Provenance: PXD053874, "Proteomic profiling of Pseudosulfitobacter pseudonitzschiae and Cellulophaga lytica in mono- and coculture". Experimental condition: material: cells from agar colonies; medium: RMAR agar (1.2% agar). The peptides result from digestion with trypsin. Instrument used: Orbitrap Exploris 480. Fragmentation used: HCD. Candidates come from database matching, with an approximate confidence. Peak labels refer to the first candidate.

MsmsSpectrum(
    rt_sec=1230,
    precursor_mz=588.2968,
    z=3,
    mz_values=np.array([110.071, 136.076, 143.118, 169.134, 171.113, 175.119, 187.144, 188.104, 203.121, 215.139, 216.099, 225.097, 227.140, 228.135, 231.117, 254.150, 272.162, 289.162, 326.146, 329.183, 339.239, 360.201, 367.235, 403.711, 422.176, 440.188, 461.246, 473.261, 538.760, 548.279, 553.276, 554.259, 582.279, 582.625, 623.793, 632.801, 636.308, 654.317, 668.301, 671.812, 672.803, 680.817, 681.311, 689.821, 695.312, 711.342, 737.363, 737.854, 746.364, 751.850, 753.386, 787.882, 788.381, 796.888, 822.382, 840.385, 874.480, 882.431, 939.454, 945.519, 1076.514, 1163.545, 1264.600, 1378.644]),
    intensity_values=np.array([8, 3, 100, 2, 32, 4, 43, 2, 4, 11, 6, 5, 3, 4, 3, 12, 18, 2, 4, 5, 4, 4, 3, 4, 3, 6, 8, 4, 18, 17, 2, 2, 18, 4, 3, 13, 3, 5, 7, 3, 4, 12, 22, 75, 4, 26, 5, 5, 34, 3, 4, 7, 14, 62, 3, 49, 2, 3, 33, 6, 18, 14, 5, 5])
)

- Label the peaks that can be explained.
  imm H 110.071
imm Y 136.076
a2 143.118
b2 171.113
y1 175.119
internal-IT-CO 187.144
internal-NT-CO 188.104
internal-IT 215.139
internal-NT 216.099
internal-SH 225.097
internal-IN 228.135
b3-H2O 254.150
b3 272.162
y2 289.162
internal-TSH 326.146
internal-TIN 329.183
y3 360.201
b4-H2O 367.235
b8-H2O 2+ 403.711
internal-NTSH 440.188
y4 461.246
y9 2+ 538.760
y5 548.279
y10 2+ 582.279
precursor-NH3 3+ 582.625
y11-H2O 2+ 623.793
y11 2+ 632.801
y12-H2O 2+ 680.817
y12-NH3 2+ 681.311
y12 2+ 689.821
y6 711.342
y13-H2O 2+ 737.363
y13 2+ 746.364
y14-H2O 2+ 787.882
y14-NH3 2+ 788.381
y14 2+ 796.888
y7-H2O 822.382
y7 840.385
y8 939.454
y9 1076.514
y10 1163.545
y11 1264.600
y12 1378.644

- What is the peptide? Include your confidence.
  {"GITINTSHVEYSTANR": "very strong"}

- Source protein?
  Elongation factor Tu (tuf, F0RA37, Cellulophaga lytica), residues 60 to 75.

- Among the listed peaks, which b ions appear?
  b2 and b3.